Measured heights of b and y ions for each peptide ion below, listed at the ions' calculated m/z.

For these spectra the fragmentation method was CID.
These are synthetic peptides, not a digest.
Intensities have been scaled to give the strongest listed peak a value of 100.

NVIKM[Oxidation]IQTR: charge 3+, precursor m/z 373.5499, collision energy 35
453.266, 100 y7 2+
214.119, 11 b2
396.723, 8 y6 2+
502.800, 3 y8 2+
358.212, 2 b6 2+
175.119, 2 y1
327.203, 2 b3
404.225, 1 y3
276.167, 1 y2
517.309, 1 y4
422.241, 1 b7 2+
332.676, 1 y5 2+
472.765, 1 b8 2+
664.345, 1 y5
259.158, 1 y4 2+
202.616, 1 y3 2+
228.152, 1 b4 2+
455.298, 1 b4
602.333, 1 b5
715.417, 1 b6
792.440, 1 y6

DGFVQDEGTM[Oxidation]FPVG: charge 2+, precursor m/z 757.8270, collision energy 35
1096.425, 100 b10
1096.462, 100 y10
1243.494, 69 b11
419.193, 61 b4
419.229, 61 y4
724.333, 35 y7
791.321, 29 b7
662.278, 26 b6
968.403, 26 y9
547.251, 17 b5
272.160, 17 y3
320.124, 13 b3
853.376, 9 y8
566.264, 8 y5
667.312, 8 y6
949.390, 7 b9
848.342, 6 b8
1195.530, 3 y11
1340.546, 1 b12

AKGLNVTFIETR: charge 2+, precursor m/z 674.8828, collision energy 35
766.409, 100 y6
1149.626, 97 y10
979.521, 67 y8
665.362, 60 y5
865.478, 40 y7
639.364, 32 y11 2+
583.356, 25 b6
518.293, 17 y4
405.209, 16 y3
276.167, 14 y2
1092.605, 13 y9
1073.599, 12 b10
944.556, 11 b9
831.472, 8 b8
370.245, 7 b4
200.139, 7 b2
484.288, 6 b5
684.404, 5 b7
1174.647, 3 b11
257.161, 2 b3
575.317, 2 y10 2+
416.240, 1 b8 2+
383.708, 1 y6 2+
537.303, 1 b10 2+
433.243, 1 y7 2+
292.182, 1 b6 2+
490.264, 1 y8 2+
1277.721, 1 y11